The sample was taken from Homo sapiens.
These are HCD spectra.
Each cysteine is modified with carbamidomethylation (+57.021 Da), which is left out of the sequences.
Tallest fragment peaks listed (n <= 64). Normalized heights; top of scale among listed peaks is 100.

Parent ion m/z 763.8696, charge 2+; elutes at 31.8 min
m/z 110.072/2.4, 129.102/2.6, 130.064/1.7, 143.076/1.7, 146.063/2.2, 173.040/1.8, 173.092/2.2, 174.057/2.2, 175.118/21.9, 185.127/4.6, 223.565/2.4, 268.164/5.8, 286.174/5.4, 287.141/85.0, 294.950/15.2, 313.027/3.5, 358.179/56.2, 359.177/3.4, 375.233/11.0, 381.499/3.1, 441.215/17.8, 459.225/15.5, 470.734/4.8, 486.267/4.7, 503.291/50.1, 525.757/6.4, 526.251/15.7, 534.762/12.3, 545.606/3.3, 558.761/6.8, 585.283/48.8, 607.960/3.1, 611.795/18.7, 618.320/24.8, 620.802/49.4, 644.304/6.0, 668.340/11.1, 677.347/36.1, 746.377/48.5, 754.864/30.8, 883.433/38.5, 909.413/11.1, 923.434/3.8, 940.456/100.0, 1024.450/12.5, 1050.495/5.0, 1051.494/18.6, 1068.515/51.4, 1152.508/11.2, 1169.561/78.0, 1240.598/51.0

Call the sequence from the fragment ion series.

Precursor: m/z 763.8696; charge: 2+; neutral mass: 1525.725 Da.

y ions, from the C-terminus, starting at water plus a proton (19.018):
y1 175.118: +156.100 = R
y3 375.233: +200.115 = a gap that may be L/I + S, or T + V (this step gives no order)
y4 503.291: +128.058 = Q
y5 618.320: +115.029 = D
y6 746.377: +128.057 = Q
y7 883.433: +137.056 = H
y8 940.456: +57.023 = G
y9 1068.515: +128.059 = Q
y10 1169.561: +101.046 = T
y11 1240.598: +71.037 = A
Delta (MH+ - last y): 286.13 = an unread stretch

b series (read from the N-terminus; start 1.007, a proton):
b1 174.057: +173.050 = M with the terminal +42.01
b2 287.141: +113.084 = L/I
b3 358.179: +71.038 = A
b4 459.225: +101.046 = T
b6 644.304: +185.079 = a gap that may be A + N, or G + Q (this step gives no order)
b8 909.413: +265.109 = a gap that may be H + Q (this step gives no order)
b9 1024.450: +115.037 = D
b10 1152.508: +128.058 = Q
Final b -> MH+ less water: 356.21 = an unread stretch

These steps get as far as (ac)-MLATQGHQDQ[200.115 Da]R, leaving the gaps open. L stands for leucine or isoleucine, which have the same mass.

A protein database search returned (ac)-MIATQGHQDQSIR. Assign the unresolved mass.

Gap 200.115 -> SI (200.116)
Peptide mass: 1525.731 Da (calculated).

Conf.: confident
Assignments: 940.456: y8, 287.141: b2, 1169.561: y10, 358.179: b3, 1068.515: y9, 1240.598: y11, 503.291: y4, 620.802: y11^2, 585.283: y10^2, 746.377: y6, 883.433: y7, 677.347: y12^2, 754.864: precursor-18^2, 618.320: y5, 175.118: y1, 611.795: y11-18^2, 1051.494: y9-17, 441.215: b4-18, 526.251: y9-17^2, 459.225: b4, 1024.450: b9, 534.762: y9^2, 1152.508: b10, 909.413: b8, 668.340: y12-18^2, 375.233: y3, 525.757: y9-18^2, 644.304: b6, 268.164: internal IAT-18, 286.174: internal IAT, 1050.495: y9-18, 470.734: y8^2, 486.267: y4-17, 185.127: internal IA, 923.434: y8-17, 110.072: Imm-H, 146.063: a1, 173.092: internal AT, 174.057: b1